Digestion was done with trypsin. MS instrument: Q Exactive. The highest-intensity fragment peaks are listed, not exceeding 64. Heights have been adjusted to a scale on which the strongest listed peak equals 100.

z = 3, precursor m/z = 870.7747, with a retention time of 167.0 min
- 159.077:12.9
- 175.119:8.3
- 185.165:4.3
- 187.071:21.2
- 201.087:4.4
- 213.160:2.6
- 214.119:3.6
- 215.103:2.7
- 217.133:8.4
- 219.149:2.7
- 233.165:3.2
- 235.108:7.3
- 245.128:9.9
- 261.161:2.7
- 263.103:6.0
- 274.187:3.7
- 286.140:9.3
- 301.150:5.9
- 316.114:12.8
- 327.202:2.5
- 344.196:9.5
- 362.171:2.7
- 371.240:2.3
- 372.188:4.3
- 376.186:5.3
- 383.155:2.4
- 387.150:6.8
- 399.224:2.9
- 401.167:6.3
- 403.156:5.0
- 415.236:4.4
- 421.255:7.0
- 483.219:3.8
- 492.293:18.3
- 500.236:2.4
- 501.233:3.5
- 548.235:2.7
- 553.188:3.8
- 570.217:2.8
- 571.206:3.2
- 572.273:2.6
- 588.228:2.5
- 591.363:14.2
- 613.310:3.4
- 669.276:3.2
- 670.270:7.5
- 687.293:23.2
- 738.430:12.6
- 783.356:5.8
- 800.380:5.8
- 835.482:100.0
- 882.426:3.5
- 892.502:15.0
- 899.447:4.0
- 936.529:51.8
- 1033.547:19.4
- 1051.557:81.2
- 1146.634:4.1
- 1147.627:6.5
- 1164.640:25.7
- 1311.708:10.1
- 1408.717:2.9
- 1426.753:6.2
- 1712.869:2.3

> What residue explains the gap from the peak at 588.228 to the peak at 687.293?
Gap of 99.065 observed, consistent with residue mass 99.068 for valine (V).

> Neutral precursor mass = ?
2609.302 Da [(m/z − 1.00728) × 3].

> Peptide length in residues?
The peptide has 24 residues.

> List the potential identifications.
DAEASNVLVGEVDFLDTPFVAFVR - secure

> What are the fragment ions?
175.119 y1 | 274.187 y2 | 421.255 y3 | 492.293 y4 | 591.363 y5 | 738.430 y6 | 835.482 y7 | 936.529 y8 | 1051.557 y9 | 1164.640 y10 | 1311.708 y11 | 187.071 b2 | 316.114 b3 | 387.150 b4 | 588.228 b6 | 687.293 b7 | 800.380 b8 | 899.447 b9 | 1033.547 y9-18 | 1146.634 y10-18 | 1408.717 y12-18 | 570.217 b6-18 | 670.270 b7-17 | 783.356 b8-17 | 882.426 b9-17 | 159.077 a2 | 185.165 VL-28 internal | 201.087 AE internal | 213.160 VL internal | 214.119 NV internal | 215.103 VD internal | 217.133 PF-28 internal | 233.165 FL-28 internal | 235.108 DF-28 internal | 245.128 PF internal | 261.161 FL internal | 263.103 DF internal | 286.140 VGE internal | 301.150 SNV internal | 327.202 NVL internal | 344.196 PFV internal | 362.171 VDF internal | 372.188 ASNV internal | 376.186 DFL internal | 399.224 LVGE internal | 401.167 GEVD internal | 415.236 PFVA internal

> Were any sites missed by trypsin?
No, none.

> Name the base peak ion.
Ion y7 is the peak at m/z 835.482: the last 7 residues (PFVAFVR), charge 1+.

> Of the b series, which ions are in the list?
b2, b3, b4, b6, b7, b8 and b9.